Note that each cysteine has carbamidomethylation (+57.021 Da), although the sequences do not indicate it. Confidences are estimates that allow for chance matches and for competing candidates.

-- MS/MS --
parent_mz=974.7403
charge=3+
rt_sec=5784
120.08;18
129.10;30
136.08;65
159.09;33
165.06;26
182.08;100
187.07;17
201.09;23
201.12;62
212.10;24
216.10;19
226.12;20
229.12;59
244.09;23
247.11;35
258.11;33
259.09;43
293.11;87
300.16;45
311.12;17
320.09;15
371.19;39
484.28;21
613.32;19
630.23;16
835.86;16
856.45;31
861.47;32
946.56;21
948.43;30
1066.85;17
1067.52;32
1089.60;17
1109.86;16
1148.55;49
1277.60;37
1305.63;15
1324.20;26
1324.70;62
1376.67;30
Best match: DLAALEKDYEEVGM(ox)DSAEGEGEGAEEY
Certainty: fairly confident, 90%
Runners-up: none in contention
Modified residues: oxidation on M14
Error: +2.4 ppm
Matched intensity: 62%
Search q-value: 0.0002
From protein: Tubulin alpha chain (LOC113497986, A0A2H4WW89)
Protein positions: 424-450
Protein's organism: Trichoplusia ni
Neutral mass: 2921.199 Da
Ion assignments: 182.08 (y1) | 311.12 (y2) | 229.12 (b2) | 300.16 (b3) | 371.19 (b4) | 484.28 (b5) | 613.32 (b6) | 856.45 (b8) | 1148.55 (b10) | 1277.60 (b11) | 1376.67 (b12) | 293.11 (y2-H2O) | 201.12 (a2) | 187.07 (int(EG)) | 201.09 (int(AE)) | 244.09 (int(GEG)) | 258.11 (int(AEG)) | 259.09 (int(EE)) | 320.09 (int(GM(ox)D)) | 136.08 (imm Y)

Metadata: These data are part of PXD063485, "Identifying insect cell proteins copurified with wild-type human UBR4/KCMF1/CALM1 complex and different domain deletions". The sample material stems from Trichoplusia ni. Sample details: strain: High Five cells; material: purified recombinant human UBR4/KCMF1/CALM1 complex with copurified insect proteins; extract: HisTrap affinity and size-exclusion purification. Protease used: Asp-N. Setup: Orbitrap Exploris 480, HCD.